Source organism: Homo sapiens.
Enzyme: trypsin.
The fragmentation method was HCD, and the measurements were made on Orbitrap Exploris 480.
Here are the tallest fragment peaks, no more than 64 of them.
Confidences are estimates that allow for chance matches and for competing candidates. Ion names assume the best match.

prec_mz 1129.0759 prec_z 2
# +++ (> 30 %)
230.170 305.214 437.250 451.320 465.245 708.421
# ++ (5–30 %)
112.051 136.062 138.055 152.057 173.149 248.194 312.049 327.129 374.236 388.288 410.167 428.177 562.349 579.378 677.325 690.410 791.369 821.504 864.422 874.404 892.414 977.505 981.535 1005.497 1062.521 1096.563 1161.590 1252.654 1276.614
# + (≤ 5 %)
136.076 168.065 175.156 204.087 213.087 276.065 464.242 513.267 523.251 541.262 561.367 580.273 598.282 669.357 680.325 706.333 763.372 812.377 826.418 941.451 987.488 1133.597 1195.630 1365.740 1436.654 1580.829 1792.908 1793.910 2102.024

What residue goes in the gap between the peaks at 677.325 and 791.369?
The residue mass of asparagine (N) is 114.043, which matches the gap of 114.044.

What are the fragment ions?
451.320: y1; 579.378: y2; 708.421: y3; 821.504: y4; 981.535: y5; 1096.563: y6; 1195.630: y7; 1252.654: y8; 1365.740: y9; 1580.829: y11; 1792.908: y13; 465.245: b1; 677.325: b3; 791.369: b4; 892.414: b5; 1005.497: b6; 1062.521: b7; 1161.590: b8; 1276.614: b9; 1436.654: b10; 561.367: y2-H2O; 562.349: y2-NH3; 690.410: y3-H2O; 874.404: b5-H2O; 987.488: b6-H2O; 437.250: a1; 763.372: a4; 864.422: a5; 977.505: a6; 1133.597: a8; 213.087: internal PD; 276.065: internal DC(cam); 327.129: internal PDN; 428.177: internal PDNT; 541.262: internal PDNTL; 598.282: internal PDNTLG; 305.214: cleaved tag; 1793.910: y13 isotope

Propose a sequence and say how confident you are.
- (tmtpro)-C(cam)PDNTLGVDC(cam)IEQK(tmtpro) 99%

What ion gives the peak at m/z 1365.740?
The signal at m/z 1365.740 corresponds to y9, namely the last 9 residues (LGVDCIEQK), charge 1+.

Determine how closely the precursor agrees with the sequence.
m/z (calc) = 1129.0761; error = -0.1 ppm.